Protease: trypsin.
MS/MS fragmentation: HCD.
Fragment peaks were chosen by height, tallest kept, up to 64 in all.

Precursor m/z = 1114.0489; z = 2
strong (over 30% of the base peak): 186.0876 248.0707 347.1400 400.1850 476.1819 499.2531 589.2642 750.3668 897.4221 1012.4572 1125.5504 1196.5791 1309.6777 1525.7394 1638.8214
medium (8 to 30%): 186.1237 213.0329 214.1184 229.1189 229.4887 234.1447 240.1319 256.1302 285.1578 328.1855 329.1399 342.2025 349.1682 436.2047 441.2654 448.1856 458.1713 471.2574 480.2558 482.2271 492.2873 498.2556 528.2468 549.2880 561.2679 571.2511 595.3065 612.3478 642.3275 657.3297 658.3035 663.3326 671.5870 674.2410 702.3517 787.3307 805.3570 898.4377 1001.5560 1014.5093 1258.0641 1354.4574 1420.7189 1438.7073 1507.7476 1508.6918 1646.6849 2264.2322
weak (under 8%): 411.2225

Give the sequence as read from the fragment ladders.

From precursor m/z 1114.0489 and charge 2+, the neutral mass comes to 2226.083 Da.

y fragments, read from the C-terminus, starting with one water and one proton (19.018):
y2 234.1447: +215.1269 = maybe K + S; order not shown
y3 349.1682: +115.0235 = D
y4 436.2047: +87.0365 = S
y5 549.2880: +113.0833 = L/I
y6 663.3326: +114.0446 = N
y7 750.3668: +87.0342 = S
y8 897.4221: +147.0553 = F
y9 1012.4572: +115.0351 = D
y10 1125.5504: +113.0932 = L/I
y11 1196.5791: +71.0287 = A
y12 1309.6777: +113.0986 = L/I
y13 1438.7073: +129.0296 = E
y14 1525.7394: +87.0321 = S
y15 1638.8214: +113.0820 = L/I
The whole peptide (MH+) lies 588.27 above the last y ion, matching a gap that this step does not resolve

b-ion ladder, read starting at the N-terminus, from a single proton (1.007):
b2 248.0707: +247.0634 = maybe C(+57.02) + S; order not shown
b3 347.1400: +99.0693 = V
b4 476.1819: +129.0419 = E
b5 589.2642: +113.0823 = L/I
b6 702.3517: +113.0875 = L/I

So far the sequence reads {247.0634}VELLSELALDFSNLSD{215.1269}, with masses in place of the unread parts. Mass does not tell L from I, so L stands for either.

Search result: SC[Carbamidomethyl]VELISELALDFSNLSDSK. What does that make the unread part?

SC[Carbamidomethyl] accounts for the 247.0634 gap (calc. 247.063).
SK accounts for the 215.1269 gap (calc. 215.127).
Its calculated mass is 2226.073 Da, and the precursor gives 2226.083.

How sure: 0.99
Peak annotations:
y2 +SK: 234.1447
y3 +D: 349.1682
y4 +S: 436.2047
y5 +L: 549.2880
y6 +N: 663.3326
y7 +S: 750.3668
y8 +F: 897.4221
y9 +D: 1012.4572
y10 +L: 1125.5504
y11 +A: 1196.5791
y12 +L: 1309.6777
y13 +E: 1438.7073
y14 +S: 1525.7394
y15 +I: 1638.8214
b2 +SC[Carbamidomethyl]: 248.0707
b3 +V: 347.1400
b4 +E: 476.1819
b5 +L: 589.2642
b6 +I: 702.3517
b4-H2O: 458.1713
b5-H2O: 571.2511
a4: 448.1856
a5: 561.2679
internal VE: 229.1189
internal VEL: 342.2025